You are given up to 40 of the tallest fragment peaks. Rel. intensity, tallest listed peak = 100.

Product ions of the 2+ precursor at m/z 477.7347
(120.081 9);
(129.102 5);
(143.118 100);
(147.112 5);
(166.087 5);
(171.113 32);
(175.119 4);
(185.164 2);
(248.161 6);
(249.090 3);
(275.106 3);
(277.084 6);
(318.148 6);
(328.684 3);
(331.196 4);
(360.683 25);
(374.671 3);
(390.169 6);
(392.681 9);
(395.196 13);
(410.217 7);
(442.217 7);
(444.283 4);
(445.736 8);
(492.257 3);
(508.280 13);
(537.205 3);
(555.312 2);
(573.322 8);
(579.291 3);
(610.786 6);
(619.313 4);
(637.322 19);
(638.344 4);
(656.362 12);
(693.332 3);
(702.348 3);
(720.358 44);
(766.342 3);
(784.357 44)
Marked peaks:
m/z 129.102: y(1)-H2O
m/z 143.118: a(2)
m/z 147.112: y(1)
m/z 171.113: b(2)
m/z 248.161: y(2)
m/z 249.090: M(ox)T internal
m/z 277.084: M(ox)E internal
m/z 318.148: b(3)
m/z 331.196: y(3)-CH4SO
m/z 360.683: y(6)-CH4SO++
m/z 390.169: M(ox)EI internal
m/z 392.681: y(6)++
m/z 395.196: y(3)
m/z 410.217: y(7)-CH4SO++
m/z 442.217: y(7)++
m/z 444.283: y(4)-CH4SO
m/z 445.736: precursor-CH4SO++
m/z 508.280: y(4)
m/z 537.205: M(ox)EIM(ox) internal
m/z 573.322: y(5)-CH4SO
m/z 619.313: y(5)-H2O
m/z 637.322: y(5)
m/z 720.358: y(6)-CH4SO
m/z 766.342: y(6)-H2O
m/z 784.357: y(6)
Putative IDs:
1. AVM(ox)EIM(ox)TK (0.99)
Chemical formula: C39H71N9O14S2
Monoisotopic mass: 953.4562 Da
Precursor mass error: -1.4 ppm
Matched intensity: 85%
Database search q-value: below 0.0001
Order taken from the database: none

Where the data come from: Species listed for the study: Homo sapiens and Mus musculus. Conditions of this sample: strain: C57BL/6; material: cerebellum; genotype: wild type; extract: whole tissue lysate (8 M urea); method: Orbitrap Exploris 480. The digest was prepared with trypsin. Spectra were acquired by HCD fragmentation.